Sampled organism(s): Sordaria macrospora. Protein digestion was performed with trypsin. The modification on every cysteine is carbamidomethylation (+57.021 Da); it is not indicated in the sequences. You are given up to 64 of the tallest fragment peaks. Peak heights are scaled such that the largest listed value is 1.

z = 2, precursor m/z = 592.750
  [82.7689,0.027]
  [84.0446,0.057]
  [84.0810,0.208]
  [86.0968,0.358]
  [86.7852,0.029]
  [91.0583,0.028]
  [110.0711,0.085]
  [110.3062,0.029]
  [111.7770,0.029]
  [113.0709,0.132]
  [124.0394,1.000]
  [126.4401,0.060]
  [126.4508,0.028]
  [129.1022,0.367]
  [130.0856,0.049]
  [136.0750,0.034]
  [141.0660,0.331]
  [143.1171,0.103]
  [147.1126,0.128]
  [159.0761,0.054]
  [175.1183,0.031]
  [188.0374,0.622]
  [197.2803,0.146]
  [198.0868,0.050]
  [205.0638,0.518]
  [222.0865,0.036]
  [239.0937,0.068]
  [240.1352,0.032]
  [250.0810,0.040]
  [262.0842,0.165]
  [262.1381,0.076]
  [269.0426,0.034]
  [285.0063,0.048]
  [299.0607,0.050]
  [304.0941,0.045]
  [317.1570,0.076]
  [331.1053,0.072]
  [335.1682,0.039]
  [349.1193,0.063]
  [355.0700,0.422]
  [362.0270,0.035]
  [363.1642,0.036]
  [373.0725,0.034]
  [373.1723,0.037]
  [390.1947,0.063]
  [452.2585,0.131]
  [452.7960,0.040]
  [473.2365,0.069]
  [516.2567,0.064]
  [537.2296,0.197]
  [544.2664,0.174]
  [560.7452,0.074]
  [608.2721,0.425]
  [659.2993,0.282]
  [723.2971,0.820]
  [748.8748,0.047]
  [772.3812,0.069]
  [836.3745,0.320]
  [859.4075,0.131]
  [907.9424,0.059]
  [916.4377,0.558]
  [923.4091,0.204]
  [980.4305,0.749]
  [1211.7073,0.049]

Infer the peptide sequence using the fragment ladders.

At charge 2+, a precursor m/z of 592.750 gives a neutral mass of 1183.485 Da.

We read the y series from the C-terminus, starting from water plus a proton (19.018):
y1 147.1126: +128.0948 = K
y2 262.1381: +115.0255 = D
y3 390.1947: +128.0566 = Q
y4 537.2296: +147.0349 = M(+15.99)
y5 608.2721: +71.0425 = A
y6 723.2971: +115.0250 = D
y7 836.3745: +113.0774 = L/I
y8 923.4091: +87.0346 = S
y9 980.4305: +57.0214 = G
Beyond the last y ion, up to the whole peptide (MH+): 204.06 = a gap (could be G + M(+15.99), in either order)

The b-ion series, read from the N-terminus, with a start of 1.007 (one proton):
b2 205.0638: +204.0565 = a gap (could be G + M(+15.99), in either order)
b3 262.0842: +57.0204 = G
b4 349.1193: +87.0351 = S

These steps get as far as [204.0565 Da]GSLDAM(ox)QDK, leaving the gaps open. Each L may be isoleucine.

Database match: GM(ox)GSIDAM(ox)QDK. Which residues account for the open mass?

GM(ox) accounts for the 204.0565 gap (calc. 204.057).
The peptide's calculated mass is 1183.485 Da.

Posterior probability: 0.99
Annotation:
imm Q-NH3	84.0446
imm K-NH3	84.0810
imm L/I	86.0968
y1-H2O	129.1022
y1-NH3	130.0856
b2-CH4SO	141.0660
y1	147.1126
b3-CH4SO	198.0868
b2	205.0638
b3	262.0842
y2	262.1381
b4-H2O	331.1053
b4	349.1193
y3-NH3	373.1723
y3	390.1947
y4-CH4SO	473.2365
y4	537.2296
y5-CH4SO	544.2664
precursor-CH4SO 2+	560.7452
y5	608.2721
y6-CH4SO	659.2993
y6	723.2971
y7-CH4SO	772.3812
y7	836.3745
y8-CH4SO	859.4075
y9-CH4SO	916.4377
y8	923.4091
y9	980.4305